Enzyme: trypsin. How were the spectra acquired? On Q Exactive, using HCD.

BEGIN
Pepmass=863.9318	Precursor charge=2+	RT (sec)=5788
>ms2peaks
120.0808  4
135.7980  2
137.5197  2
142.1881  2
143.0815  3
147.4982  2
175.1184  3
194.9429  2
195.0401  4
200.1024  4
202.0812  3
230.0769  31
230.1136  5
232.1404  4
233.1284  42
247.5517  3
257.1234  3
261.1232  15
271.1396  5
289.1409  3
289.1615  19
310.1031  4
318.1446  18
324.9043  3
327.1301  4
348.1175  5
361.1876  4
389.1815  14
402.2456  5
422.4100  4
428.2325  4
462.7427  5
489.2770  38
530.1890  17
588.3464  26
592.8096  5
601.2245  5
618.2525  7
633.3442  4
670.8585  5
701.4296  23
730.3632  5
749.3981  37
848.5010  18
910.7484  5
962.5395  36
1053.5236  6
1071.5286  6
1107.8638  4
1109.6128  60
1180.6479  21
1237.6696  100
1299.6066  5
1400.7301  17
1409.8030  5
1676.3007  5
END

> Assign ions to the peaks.
175.1184 y1 | 232.1404 y2 | 289.1615 y3 | 402.2456 y4 | 489.2770 y5 | 588.3464 y6 | 701.4296 y7 | 848.5010 y8 | 962.5395 y9 | 1109.6128 y10 | 1180.6479 y11 | 1237.6696 y12 | 1400.7301 y13 | 749.3981 y14^2+ | 230.0769 b2 | 327.1301 b3 | 618.2525 b6 | 310.1031 b3-17 | 530.1890 b5-17 | 601.2245 b6-17 | 202.0812 a2 | 233.1284 internal PY-28 | 261.1232 internal PY | 318.1446 internal PYG | 389.1815 internal PYGA | 120.0808 immonium F

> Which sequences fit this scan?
{"DNPYGAFNFLVSLGGR": "very high, 99%"}

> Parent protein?
Phage tail protein (THSYN_15335, A0A2K8U9F4), residues 6 to 21.

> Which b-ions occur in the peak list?
b2, b3 and b6.

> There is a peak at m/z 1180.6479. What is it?
That's y11 at m/z 1180.6479, in other words the last 11 residues (AFNFLVSLGGR), charge 1+.

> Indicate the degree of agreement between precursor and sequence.
The error is +0.9 ppm, given a calculated m/z of 863.9310.